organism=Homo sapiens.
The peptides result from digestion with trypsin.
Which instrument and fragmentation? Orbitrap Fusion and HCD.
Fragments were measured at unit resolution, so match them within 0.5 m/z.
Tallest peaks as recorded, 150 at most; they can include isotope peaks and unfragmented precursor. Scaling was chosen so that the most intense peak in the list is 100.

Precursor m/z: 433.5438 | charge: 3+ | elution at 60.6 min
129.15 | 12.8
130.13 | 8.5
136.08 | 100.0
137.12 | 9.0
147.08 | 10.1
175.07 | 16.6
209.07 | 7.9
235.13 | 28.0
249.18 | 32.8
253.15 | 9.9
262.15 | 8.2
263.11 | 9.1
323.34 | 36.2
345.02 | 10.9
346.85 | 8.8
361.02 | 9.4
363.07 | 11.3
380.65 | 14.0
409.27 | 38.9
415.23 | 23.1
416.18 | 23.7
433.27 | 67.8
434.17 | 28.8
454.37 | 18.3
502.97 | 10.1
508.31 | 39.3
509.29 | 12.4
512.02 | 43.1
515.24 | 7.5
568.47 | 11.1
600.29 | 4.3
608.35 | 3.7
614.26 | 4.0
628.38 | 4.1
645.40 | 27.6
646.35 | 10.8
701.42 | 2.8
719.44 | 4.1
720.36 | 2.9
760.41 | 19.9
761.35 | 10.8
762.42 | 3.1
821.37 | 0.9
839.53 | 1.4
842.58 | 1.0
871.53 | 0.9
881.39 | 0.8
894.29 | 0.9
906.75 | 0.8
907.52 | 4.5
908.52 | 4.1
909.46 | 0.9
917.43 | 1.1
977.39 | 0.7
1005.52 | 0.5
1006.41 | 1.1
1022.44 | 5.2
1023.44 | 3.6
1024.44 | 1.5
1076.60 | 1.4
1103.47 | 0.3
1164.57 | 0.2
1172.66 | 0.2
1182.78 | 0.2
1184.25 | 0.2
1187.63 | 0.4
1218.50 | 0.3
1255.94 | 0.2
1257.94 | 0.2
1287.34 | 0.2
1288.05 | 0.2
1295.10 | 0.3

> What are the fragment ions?
175.07 y1, 262.15 y2, 409.27 y3, 508.31 y4, 645.40 y5, 323.34 y5++, 760.41 y6, 380.65 y6++, 907.52 y7, 454.37 y7++, 1022.44 y8, 512.02 y8++, 568.47 y9++, 628.38 y5-NH3, 502.97 y8-H2O++, 249.18 a2, 136.08 immonium Y, 509.29 y4 iso1, 646.35 y5 iso1, 761.35 y6 iso1, 1023.44 y8 iso1

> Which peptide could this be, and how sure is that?
YIDFDHVFSR
Chance of being right: 99%

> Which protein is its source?
Protein cramped-like (CRAMP1, Q96RY5), residues 226 to 235.

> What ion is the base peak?
m/z 136.08: immonium Y, the immonium ion of tyrosine.